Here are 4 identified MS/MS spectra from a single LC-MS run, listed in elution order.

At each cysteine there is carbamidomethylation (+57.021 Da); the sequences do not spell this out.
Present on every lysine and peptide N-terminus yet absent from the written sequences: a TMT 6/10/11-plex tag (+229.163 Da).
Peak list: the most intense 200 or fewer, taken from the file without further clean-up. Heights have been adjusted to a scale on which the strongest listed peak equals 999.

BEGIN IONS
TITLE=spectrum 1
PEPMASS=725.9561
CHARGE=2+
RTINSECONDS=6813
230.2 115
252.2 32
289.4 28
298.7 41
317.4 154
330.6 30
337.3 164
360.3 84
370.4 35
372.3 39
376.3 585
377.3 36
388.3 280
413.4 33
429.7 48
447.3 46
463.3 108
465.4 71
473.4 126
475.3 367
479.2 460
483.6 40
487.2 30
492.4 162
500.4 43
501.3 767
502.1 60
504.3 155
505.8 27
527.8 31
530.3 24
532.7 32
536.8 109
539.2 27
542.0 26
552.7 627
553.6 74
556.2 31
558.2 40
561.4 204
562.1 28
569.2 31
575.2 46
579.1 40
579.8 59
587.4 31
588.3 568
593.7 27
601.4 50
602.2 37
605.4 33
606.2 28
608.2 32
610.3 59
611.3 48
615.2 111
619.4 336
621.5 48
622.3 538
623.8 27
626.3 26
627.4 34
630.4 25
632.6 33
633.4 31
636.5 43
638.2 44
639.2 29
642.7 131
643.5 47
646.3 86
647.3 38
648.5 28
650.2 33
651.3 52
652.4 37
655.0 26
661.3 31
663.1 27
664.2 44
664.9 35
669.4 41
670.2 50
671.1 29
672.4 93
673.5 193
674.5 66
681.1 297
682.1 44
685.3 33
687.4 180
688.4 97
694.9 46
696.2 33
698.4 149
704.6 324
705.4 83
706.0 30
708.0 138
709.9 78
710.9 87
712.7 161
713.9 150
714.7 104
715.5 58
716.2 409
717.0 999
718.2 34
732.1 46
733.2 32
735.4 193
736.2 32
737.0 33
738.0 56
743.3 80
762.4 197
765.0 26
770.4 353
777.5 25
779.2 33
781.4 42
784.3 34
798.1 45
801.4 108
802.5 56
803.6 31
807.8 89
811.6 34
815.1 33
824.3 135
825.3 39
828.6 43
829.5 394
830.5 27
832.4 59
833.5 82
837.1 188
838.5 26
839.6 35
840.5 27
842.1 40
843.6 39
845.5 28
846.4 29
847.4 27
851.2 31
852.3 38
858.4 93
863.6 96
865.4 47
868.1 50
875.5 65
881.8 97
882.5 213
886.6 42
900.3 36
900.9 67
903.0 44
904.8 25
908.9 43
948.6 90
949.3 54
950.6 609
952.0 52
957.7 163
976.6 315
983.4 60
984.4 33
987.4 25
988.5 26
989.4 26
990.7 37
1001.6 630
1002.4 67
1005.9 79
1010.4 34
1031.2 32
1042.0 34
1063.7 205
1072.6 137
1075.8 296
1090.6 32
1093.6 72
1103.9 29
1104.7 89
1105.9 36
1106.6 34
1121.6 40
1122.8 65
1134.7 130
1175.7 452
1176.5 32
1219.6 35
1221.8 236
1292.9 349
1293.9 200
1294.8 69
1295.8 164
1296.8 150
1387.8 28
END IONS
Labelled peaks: 376.3 y1, 475.3 y2, 622.3 y3, 735.4 y4, 863.6 y5, 950.6 y6, 1063.7 y7, 1134.7 y8, 388.3 b2, 501.3 b3, 588.3 b4, 829.5 b6, 976.6 b7, 1075.8 b8, 605.4 y3-NH3, 698.4 b5-H2O, 360.3 a2, 473.4 a3, 948.6 a7, 717.0 prec-H2O^2, 377.3 y1 iso1, 830.5 b6 iso1
Best match: SAISQLFVK
Confidence: 99%
Formula: C62[13C]8H117N13[15N]2O17
Calculated monoisotopic mass: 1449.8961 Da

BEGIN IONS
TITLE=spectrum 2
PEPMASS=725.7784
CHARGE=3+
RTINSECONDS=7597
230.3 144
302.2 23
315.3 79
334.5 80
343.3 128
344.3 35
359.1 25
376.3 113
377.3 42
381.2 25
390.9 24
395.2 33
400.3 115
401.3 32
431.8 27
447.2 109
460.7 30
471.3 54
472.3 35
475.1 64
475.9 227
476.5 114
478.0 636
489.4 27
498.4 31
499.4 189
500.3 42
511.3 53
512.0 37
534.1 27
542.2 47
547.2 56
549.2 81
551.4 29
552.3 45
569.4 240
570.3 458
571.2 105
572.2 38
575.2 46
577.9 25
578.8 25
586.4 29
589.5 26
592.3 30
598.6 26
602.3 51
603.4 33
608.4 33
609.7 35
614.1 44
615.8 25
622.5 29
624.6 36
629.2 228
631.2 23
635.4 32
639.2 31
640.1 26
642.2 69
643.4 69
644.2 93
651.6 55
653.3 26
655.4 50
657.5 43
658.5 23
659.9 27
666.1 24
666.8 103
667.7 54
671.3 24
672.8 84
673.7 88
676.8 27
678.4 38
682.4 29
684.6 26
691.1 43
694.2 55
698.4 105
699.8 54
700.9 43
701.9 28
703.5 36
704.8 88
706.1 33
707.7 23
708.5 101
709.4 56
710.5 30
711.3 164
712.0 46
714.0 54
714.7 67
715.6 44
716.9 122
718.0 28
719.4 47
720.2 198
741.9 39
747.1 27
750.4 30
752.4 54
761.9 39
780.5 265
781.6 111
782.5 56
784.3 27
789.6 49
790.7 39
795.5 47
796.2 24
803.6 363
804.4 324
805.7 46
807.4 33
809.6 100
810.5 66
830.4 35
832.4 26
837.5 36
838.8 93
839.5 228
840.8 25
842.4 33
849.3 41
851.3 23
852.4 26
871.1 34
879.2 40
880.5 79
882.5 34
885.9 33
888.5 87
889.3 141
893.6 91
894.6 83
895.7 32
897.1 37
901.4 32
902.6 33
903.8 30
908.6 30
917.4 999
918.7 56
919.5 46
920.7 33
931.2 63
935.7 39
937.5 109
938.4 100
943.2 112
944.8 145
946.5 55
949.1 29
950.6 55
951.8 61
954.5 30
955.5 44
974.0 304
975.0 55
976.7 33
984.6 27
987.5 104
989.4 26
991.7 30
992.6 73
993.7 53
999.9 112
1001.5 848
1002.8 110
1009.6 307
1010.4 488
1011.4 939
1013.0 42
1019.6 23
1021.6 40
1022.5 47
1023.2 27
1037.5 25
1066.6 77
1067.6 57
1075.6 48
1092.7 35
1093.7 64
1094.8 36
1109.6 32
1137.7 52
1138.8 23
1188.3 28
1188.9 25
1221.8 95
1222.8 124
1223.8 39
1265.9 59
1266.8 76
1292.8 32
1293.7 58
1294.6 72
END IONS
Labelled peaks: 569.4 y5, 478.0 y9^2, 698.4 y14^2, 803.6 y16^2, 917.4 y19^2, 343.3 b1, 400.3 b2, 499.4 b3, 570.3 b4, 780.5 b6, 893.6 b7, 950.6 b8, 1221.8 b11, 944.8 b18^2, 1001.5 b19^2, 708.5 y6-NH3, 809.6 y7-NH3, 315.3 a1, 888.5 y18^2 or b17^2, 720.2 prec-H2O^3, 500.3 b3 iso1, 571.2 b4 iso1, 709.4 y6-NH3 iso1, 781.6 b6 iso1, 810.5 y7-NH3 iso1
Best match: IGVAPLLGAAEGATRPALLR
Confidence: 99%
Formula: C95[13C]4H172N27[15N]O26
Calculated monoisotopic mass: 2174.3102 Da

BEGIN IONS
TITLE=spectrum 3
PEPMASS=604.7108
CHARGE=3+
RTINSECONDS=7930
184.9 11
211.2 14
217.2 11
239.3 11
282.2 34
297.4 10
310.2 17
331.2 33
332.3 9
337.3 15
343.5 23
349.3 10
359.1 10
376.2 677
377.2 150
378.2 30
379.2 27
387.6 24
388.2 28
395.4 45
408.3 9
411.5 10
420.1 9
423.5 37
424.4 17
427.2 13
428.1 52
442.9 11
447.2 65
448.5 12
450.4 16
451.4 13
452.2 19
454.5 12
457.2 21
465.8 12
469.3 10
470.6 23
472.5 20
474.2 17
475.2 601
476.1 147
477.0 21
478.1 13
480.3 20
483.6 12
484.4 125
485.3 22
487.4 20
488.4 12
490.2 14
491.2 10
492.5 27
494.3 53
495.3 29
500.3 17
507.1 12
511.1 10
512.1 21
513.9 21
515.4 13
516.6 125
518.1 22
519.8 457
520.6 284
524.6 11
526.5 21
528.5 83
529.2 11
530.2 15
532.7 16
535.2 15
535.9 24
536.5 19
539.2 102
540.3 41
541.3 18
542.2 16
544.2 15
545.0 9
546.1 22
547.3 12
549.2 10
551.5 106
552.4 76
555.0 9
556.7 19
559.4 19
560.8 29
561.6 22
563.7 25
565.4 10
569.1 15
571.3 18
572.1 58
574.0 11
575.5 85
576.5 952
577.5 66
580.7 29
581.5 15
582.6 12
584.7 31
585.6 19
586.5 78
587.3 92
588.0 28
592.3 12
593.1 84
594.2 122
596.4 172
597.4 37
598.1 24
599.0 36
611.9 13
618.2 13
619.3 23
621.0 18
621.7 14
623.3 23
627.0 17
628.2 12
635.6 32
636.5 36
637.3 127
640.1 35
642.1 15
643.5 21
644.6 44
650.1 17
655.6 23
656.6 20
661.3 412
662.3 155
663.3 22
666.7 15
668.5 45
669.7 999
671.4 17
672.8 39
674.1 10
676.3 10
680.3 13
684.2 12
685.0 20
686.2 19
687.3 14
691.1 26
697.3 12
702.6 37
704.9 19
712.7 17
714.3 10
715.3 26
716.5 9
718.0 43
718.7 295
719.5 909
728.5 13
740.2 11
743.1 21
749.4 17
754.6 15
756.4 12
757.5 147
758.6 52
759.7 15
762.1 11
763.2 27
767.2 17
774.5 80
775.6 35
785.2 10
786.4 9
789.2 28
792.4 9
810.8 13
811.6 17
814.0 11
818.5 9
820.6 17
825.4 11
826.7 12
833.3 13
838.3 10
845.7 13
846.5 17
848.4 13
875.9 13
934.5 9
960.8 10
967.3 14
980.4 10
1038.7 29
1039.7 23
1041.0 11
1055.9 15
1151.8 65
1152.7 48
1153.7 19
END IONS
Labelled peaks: 376.2 y1, 475.2 y2, 661.3 y3, 774.5 y4, 528.5 y7^2, 484.4 b8^2, 519.8 b9^2, 1151.8 b10, 576.5 b10^2, 669.7 b11^2, 718.7 b12^2, 587.3 a4, 757.5 b6 or y4-NH3, 377.2 y1 iso1, 476.1 y2 iso1, 662.3 y3 iso1, 775.6 y4 iso1, 1152.7 b10 iso1
Best match: VSQAAAPLALWVK
Confidence: 99%
Formula: C80[13C]8H144N18[15N]2O20
Calculated monoisotopic mass: 1811.1075 Da

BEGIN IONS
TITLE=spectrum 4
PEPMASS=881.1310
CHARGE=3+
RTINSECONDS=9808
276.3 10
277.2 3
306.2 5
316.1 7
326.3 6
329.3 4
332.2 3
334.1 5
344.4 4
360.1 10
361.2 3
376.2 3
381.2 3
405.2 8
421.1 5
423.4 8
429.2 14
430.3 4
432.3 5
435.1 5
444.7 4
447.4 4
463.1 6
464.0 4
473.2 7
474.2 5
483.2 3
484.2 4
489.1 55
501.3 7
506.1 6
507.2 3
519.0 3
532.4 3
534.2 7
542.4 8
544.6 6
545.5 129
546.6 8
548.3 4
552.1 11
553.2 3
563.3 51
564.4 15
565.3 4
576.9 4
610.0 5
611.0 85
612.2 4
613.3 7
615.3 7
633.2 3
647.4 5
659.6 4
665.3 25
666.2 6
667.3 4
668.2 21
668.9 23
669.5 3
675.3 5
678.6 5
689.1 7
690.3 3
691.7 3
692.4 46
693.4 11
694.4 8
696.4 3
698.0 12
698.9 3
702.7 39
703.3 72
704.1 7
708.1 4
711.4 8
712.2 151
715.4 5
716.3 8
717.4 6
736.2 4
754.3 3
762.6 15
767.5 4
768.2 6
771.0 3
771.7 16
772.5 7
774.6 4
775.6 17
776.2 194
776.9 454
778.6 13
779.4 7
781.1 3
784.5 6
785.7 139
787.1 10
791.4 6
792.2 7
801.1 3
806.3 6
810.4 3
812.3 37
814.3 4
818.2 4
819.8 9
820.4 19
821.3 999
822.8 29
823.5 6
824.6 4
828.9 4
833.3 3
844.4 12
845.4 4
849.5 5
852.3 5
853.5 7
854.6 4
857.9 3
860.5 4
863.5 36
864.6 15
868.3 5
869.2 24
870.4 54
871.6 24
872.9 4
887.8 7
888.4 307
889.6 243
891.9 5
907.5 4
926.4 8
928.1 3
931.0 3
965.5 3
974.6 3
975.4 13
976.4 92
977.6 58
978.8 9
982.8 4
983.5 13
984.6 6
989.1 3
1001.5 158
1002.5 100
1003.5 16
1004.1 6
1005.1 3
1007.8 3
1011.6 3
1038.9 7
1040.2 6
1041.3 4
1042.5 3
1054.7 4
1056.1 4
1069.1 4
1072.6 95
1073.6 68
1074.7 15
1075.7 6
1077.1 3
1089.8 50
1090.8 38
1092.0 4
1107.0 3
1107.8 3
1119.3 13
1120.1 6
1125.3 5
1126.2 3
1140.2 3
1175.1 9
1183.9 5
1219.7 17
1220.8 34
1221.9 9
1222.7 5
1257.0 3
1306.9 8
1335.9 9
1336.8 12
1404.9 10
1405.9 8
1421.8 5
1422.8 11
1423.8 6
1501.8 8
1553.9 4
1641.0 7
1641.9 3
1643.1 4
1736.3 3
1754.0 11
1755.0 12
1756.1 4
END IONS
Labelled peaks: 563.3 y5, 692.4 y6, 888.4 y8, 1001.5 y9, 1072.6 y10, 776.9 y14^2, 863.5 b6, 976.4 b7, 1089.8 b8, 545.5 b8^2, 1220.8 b9, 712.2 b11^2, 785.7 b12^2, 821.3 b13^2, 870.4 y8-H2O, 564.4 y5 iso1, 693.4 y6 iso1, 864.6 b6 iso1, 871.6 y8-H2O iso1, 977.6 b7 iso1, 1002.5 y9 iso1, 1073.6 y10 iso1, 1090.8 b8 iso1, 1221.9 b9 iso1
Best match: VTANTFIIMDSFALPVEGTETR
Confidence: 99%
Formula: C115[13C]4H190N27[15N]O37S
Calculated monoisotopic mass: 2640.3672 Da

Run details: Species of origin: Paratrimastix pyriformis. Recorded for this sample: material: cells; tmt channels: differential centrifugation subcellular fractions (LOPIT). Digestion protease: trypsin. Fragmentation: CID; instrument: Orbitrap Fusion. Fragment masses are of low resolution, good to about 0.5 m/z.